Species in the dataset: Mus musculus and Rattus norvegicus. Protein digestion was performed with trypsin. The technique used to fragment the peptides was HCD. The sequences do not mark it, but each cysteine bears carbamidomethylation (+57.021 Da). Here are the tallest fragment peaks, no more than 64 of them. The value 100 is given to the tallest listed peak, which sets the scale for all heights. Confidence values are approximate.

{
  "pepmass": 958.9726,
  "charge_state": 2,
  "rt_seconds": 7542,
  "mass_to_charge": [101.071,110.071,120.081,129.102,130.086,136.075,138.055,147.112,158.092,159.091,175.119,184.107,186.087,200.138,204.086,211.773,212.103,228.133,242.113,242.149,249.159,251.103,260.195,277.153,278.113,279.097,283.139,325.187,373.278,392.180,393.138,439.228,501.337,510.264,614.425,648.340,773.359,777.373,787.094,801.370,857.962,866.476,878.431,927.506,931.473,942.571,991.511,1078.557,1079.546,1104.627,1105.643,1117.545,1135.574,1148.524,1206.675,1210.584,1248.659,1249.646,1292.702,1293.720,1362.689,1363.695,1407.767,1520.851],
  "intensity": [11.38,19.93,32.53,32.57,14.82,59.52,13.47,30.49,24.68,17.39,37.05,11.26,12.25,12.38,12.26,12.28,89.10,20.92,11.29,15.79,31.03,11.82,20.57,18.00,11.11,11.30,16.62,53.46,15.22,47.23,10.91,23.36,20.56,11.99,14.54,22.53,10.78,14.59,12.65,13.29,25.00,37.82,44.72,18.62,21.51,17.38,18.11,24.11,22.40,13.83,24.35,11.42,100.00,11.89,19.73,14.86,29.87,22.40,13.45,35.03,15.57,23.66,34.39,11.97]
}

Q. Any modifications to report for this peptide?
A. Modifications to report: none.

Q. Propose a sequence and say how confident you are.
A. LYDYNLGSITESSLWR
Assignment confidence: confident, 99%
Other candidates: n/a

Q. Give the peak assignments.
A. y10 1135.574, immonium Y 136.075, b3 392.180, y7 878.431, y1 175.119, a2 249.159, y11 1248.659, y1-NH3 158.092, y9 1078.557, y12 M+1 1363.695, y5 648.340, y9 M+1 1079.546, y11 M+1 1249.646, y8 991.511, b2 277.153, immonium W 159.091, y12 1362.689, y6 777.373, y10-H2O 1117.545, int(DYN) 393.138
Looks chimeric with: NAPNLNSTYNNVLQLIK, 2+, precursor 958.52. Ions: y1 147.112, b2 186.087, y2 260.195, b3 283.139, y3 373.278, y4 501.337, b5 510.264, y5 614.425, y9 1104.627, y11 1292.702